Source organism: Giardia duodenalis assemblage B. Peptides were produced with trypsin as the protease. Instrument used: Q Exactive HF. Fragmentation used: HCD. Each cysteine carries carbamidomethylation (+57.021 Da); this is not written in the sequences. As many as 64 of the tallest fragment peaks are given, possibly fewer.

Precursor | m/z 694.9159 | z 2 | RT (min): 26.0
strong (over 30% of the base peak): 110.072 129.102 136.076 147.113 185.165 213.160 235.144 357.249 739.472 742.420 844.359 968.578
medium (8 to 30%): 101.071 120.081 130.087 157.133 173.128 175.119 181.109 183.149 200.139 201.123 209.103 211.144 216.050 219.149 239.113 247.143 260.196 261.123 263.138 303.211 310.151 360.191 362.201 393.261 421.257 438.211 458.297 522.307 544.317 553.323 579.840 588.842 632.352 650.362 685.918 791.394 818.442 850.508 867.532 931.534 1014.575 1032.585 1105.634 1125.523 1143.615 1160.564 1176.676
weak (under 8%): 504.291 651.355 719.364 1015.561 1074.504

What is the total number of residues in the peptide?
It has 13 residues.

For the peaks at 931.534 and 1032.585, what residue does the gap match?
Gap: 101.051 | Match: threonine (T) | Residue mass: 101.048

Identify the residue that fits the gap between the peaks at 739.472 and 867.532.
The spacing of 128.060 matches glutamine (Q), whose residue mass is 128.059.

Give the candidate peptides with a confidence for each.
  IVAHTQPALTPLK | almost certain

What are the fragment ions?
101.071,immonium Q
110.072,immonium H
129.102,y1-H2O
130.087,y1-NH3
147.113,y1
181.109,AH-CO internal
183.149,PL-CO internal
185.165,a2
209.103,AH internal
211.144,PL internal
213.160,b2
239.113,HT internal
260.196,y2
310.151,AHT internal
357.249,y3
393.261,a4
421.257,b4
438.211,AHTQ internal
458.297,y4
504.291,b5-H2O
522.307,b5
544.317,y10-H2O++
553.323,y10++
579.840,y11-H2O++
588.842,y11++
632.352,b6-H2O
650.362,b6
685.918,parent-H2O++
739.472,y7
850.508,y8-NH3
867.532,y8
931.534,b9
968.578,y9
1014.575,b10-H2O
1015.561,b10-NH3
1032.585,b10
1105.634,y10
1176.676,y11

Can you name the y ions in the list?
y1, y2, y3, y4, y7, y8, y9, y10 and y11.

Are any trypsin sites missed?
None.